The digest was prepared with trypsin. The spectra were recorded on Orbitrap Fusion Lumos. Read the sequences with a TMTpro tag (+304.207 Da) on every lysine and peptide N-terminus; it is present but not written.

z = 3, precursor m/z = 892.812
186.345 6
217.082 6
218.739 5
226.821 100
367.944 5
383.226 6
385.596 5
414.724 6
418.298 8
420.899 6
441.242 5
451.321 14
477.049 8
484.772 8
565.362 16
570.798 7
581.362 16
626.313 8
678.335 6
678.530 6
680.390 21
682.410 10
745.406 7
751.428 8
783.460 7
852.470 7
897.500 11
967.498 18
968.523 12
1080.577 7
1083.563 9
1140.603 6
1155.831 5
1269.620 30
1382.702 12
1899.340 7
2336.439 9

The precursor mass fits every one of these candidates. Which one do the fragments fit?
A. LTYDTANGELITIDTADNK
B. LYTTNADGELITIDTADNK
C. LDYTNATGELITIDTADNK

Which one? B, LYTTNADGELITIDTADNK.

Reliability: confident
Fragment annotation: 1269.620: b9, 680.390: y3, 967.498: y6, 581.362: b2, 565.362: y2, 451.321: y1, 1382.702: b10, 968.523: b6, 897.500: b5, 682.410: b3, 1083.563: b7, 751.428: y4, 418.298: b1, 1080.577: y7, 783.460: b4, 852.470: y5, 217.082: internal-DT